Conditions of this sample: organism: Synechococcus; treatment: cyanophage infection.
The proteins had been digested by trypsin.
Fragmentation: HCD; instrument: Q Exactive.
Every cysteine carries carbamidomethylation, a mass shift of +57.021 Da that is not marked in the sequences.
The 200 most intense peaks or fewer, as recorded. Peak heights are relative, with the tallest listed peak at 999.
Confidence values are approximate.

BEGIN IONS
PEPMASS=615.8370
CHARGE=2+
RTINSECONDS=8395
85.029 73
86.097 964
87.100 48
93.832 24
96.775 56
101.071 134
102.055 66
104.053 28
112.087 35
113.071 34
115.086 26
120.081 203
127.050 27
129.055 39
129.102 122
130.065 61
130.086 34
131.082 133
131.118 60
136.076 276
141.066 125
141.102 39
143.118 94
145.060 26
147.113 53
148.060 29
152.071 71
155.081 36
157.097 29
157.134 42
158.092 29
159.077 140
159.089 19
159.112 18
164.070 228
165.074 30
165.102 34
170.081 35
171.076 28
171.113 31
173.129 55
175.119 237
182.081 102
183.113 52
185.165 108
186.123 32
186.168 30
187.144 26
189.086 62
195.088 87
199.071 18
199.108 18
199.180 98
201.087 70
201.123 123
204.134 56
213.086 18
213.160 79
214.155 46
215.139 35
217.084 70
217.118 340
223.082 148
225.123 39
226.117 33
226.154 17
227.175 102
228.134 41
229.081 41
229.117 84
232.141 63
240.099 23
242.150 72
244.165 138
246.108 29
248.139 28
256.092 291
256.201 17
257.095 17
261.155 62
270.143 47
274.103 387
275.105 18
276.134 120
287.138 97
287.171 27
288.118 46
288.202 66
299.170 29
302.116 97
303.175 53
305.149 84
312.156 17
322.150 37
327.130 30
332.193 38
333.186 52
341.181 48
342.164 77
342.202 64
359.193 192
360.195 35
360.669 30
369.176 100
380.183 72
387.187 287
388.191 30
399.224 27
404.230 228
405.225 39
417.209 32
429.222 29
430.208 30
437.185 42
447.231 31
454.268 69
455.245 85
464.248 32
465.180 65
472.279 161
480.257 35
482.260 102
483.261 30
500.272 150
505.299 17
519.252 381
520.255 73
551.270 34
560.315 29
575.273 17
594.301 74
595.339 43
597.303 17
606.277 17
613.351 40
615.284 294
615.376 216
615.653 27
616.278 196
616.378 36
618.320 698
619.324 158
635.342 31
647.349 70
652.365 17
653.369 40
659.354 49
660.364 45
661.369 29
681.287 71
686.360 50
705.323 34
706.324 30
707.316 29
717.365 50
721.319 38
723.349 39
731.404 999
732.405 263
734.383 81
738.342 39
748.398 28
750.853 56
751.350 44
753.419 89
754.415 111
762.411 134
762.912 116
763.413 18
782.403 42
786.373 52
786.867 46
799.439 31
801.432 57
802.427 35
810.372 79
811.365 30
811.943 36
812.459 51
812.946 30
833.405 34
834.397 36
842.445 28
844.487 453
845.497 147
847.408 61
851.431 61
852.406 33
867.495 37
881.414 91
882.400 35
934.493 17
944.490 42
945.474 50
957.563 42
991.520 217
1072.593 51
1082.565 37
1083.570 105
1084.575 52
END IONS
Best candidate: GTDLLLVDTAGR
Conf.: 99%
Modifications: none | Mass error: -1.7 ppm | Intensity explained: 48% | Backbone bonds with an ion: 10 of 11 | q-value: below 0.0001 | Neutral mass: 1229.659 Da | Stretches of unproven order: G1-T2
Assignments:
mz,ion
86.097,imm. L/I
87.100,imm. L/I iso1
112.087,imm. R-NH3
131.082,a(2)
141.066,b(2)-H2O
158.092,y(1)-NH3
159.077,b(2)
175.119,y(1)
185.165,int LV-CO
186.168,int LV-CO iso1
189.086,int TD-CO
199.071,int TD-H2O
199.180,int LL-CO
201.123,int DL-CO
213.160,int LV
217.084,int TD
227.175,int LL
229.117,int DL
232.141,y(2)
246.108,a(3)
256.092,b(3)-H2O
257.095,b(3)-H2O iso1
274.103,b(3)
275.105,b(3) iso1
288.118,int DTA
303.175,y(3)
342.202,int DLL
359.193,a(4)
360.195,a(4) iso1
369.176,b(4)-H2O
387.187,b(4)
388.191,b(4) iso1
404.230,y(4)
472.279,a(5)
482.260,b(5)-H2O
483.261,b(5)-H2O iso1
500.272,b(5)
519.252,y(5)
520.255,y(5) iso1
595.339,b(6)-H2O
613.351,b(6)
618.320,y(6)
619.324,y(6) iso1
731.404,y(7)
732.405,y(7) iso1
844.487,y(8)
845.497,y(8) iso1
957.563,y(9)
1072.593,y(10)
Probable second peptide in the scan: LQGSLSPDFIR, charge 2, m/z 616.83; its peaks: b(2) 242.150, y(2) 288.202, b(3) 299.170, y(5) 647.349, y(6) 734.383, y(8) 934.493, b(9) 945.474, y(9) 991.520